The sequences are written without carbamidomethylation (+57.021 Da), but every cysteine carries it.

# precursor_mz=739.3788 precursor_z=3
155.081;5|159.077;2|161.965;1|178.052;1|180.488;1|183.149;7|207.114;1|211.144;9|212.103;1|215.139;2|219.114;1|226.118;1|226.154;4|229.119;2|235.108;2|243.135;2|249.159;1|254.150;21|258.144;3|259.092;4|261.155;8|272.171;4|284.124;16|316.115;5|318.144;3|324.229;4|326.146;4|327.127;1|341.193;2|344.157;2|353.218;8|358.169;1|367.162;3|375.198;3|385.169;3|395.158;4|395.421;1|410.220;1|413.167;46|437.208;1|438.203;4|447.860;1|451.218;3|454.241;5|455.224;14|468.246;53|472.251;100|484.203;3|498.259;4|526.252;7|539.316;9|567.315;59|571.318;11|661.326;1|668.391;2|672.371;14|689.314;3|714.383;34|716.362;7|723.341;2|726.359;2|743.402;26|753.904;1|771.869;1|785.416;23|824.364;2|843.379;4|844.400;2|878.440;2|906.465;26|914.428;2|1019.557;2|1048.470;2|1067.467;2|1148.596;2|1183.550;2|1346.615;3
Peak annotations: 472.251 (y4); 567.315 (b5); 468.246 (b4); 413.167 (PGEE internal); 714.383 (b6); 906.465 (y8); 743.402 (y7); 785.416 (b7); 254.150 (b2); 284.124 (PGE internal); 455.224 (y4-17); 672.371 (y6); 571.318 (y5); 539.316 (a5); 261.155 (y2); 353.218 (b3); 526.252 (PGEEI internal); 716.362 (y13^2); 155.081 (PG internal); 316.115 (GEE internal); 454.241 (y4-18); 226.154 (a2); 259.092 (EE internal); 326.146 (PNN internal); 451.218 (b4-17); 689.314 (PGEEIY internal); 375.198 (y3); 235.108 (YA internal); 243.135 (EI internal); 1148.596 (y10); 1019.557 (y9); 215.139 (EI-28 internal); 212.103 (PN internal); 226.118 (APG internal); 358.169 (y3-17); 219.114 (FA internal); 207.114 (YA-28 internal)
Suggested sequence: [Delta:H(2)C(2)]-INVDVFAPGEEIYATVPNNK
Estimated confidence: strong
Calculated monoisotopic mass: 2215.1161 Da; Backbone bonds with an ion: 15 of 19; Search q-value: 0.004; Order not shown by the fragments: I1-N2, P8-E10, N19-K20

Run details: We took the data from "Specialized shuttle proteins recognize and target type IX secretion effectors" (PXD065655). The biological source of the sample is Flavobacterium johnsoniae. The study asks which PorP/SprF-like shuttle proteins recognize Type B C-terminal domains (CTDs) of type IX secretion substrates in Flavobacterium johnsoniae. Strains producing sfGFP fused to various CTDs, or periplasmic sfGFP as a control, were cross-linked and anti-GFP pull-downs were analysed by label-free quantitative proteomics, with three biological replicates each injected three times. Cells cross-linked with DSSO, lysed in DDM, anti-GFP agarose pull-down, short SDS-PAGE stacking, in-gel trypsin digest; nanoLC C18 50 cm, Q Exactive Plus, data-dependent top-10 HCD, label-free quantification. Sample details: strain: CJ1827 (streptomycin-resistant derivative of ATCC 17061); material: cell lysate; medium: Casitone Yeast Extract (CYE); extract: anti-GFP co-immunoprecipitation after DSSO cross-linking. Protease used: trypsin. Acquisition instrument: Q Exactive Plus. Charge deconvolution was applied to those fragments whose charge was readable.